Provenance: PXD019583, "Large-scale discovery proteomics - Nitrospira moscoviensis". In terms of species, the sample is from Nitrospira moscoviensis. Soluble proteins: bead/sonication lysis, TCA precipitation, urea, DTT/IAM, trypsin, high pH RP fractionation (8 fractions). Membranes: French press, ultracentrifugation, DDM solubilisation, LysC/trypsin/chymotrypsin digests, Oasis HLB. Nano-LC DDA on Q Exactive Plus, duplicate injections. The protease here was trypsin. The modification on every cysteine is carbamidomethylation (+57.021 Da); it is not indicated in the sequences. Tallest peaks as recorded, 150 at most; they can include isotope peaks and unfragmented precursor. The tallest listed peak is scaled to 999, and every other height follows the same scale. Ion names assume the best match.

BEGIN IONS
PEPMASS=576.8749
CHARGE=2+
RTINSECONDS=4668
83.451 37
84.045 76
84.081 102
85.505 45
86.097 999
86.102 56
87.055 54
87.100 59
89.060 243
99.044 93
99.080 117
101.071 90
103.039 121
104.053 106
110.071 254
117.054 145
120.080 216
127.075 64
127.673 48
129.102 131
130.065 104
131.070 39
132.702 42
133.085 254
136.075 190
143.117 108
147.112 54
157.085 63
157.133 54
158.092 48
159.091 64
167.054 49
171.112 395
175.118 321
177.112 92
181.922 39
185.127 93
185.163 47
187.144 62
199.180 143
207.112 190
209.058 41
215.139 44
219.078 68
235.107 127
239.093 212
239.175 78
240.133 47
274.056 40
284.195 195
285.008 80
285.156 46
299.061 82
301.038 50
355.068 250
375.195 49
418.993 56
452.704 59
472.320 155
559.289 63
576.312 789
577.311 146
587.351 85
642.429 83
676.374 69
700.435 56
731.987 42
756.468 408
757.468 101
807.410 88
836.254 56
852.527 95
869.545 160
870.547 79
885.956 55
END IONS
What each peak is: 175.118: y1, 472.320: y4, 642.429: y6, 756.468: y7, 869.545: y8, 171.112: b2, 284.195: b3, 158.092: y1-17, 852.527: y8-17, 143.117: a2, 285.156: int LNG, 86.097: immonium L/I, 87.055: immonium N, 87.100: immonium L/I iso1, 757.468: y7 iso1, 870.547: y8 iso1
Likeliest peptide: VALLNGLAIIR
P(correct): 0.99
Competing matches: n/a
Intensity explained: 35%
Protein match: Endoribonuclease L-PSP/chorismate mutase-like domain-containing protein (NITMOv2_2482, A0A0K2GD66)
Location: 68-78
Observed mass: 1151.735 Da
Stretches of unproven order: V1-A2, G6-L7, A8-I10